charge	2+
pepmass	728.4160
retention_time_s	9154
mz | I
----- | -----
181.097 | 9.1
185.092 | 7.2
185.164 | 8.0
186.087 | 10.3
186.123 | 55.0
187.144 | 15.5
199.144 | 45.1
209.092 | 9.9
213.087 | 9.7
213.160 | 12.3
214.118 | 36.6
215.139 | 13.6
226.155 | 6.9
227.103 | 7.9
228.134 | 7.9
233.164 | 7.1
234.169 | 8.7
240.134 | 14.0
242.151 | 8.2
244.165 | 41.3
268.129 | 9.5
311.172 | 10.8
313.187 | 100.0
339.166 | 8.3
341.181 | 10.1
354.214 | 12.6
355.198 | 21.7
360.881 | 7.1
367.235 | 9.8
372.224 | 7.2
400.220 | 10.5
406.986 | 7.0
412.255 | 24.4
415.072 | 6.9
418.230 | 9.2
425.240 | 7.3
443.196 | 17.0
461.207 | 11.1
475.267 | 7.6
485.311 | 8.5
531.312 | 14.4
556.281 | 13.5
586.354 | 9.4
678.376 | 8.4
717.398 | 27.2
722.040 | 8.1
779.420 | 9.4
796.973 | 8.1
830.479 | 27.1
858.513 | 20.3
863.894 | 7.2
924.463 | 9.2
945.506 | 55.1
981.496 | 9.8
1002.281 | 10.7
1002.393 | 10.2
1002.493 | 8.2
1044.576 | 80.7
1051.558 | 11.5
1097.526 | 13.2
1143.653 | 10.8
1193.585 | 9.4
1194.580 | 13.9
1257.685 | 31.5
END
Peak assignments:
m/z 186.123: int(VN-CO)
m/z 187.144: int(TL-CO)
m/z 199.144: b2
m/z 214.118: int(VN)
m/z 215.139: int(TL)
m/z 226.155: y2-H2O
m/z 242.151: int(LQ)
m/z 244.165: y2
m/z 313.187: b3
m/z 354.214: y3-H2O
m/z 355.198: y3-NH3
m/z 372.224: y3
m/z 412.255: b4
m/z 461.207: int(DLMT)
m/z 485.311: y4
m/z 586.354: y5
m/z 717.398: y6
m/z 830.479: y7
m/z 945.506: y8
m/z 1044.576: y9
m/z 1143.653: y10
m/z 1257.685: y11
Interpretation: VVNVVDLMTLQPK (secure, 99%)
Mass error: +0.5 ppm
Source protein: Probable phosphoketolase (CT1524, Q8KCA0)
Protein positions: 655-667
Protein's organism: Chlorobaculum tepidum
Measured neutral mass: 1454.817 Da

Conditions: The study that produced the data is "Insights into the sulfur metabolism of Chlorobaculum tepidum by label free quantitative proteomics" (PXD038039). Organism: Chlorobaculum tepidum TLS. Conditions of this sample: material: whole cell lysate; time: 20 hours post incubation. enzyme=trypsin. Note that fragmentation was by HCD.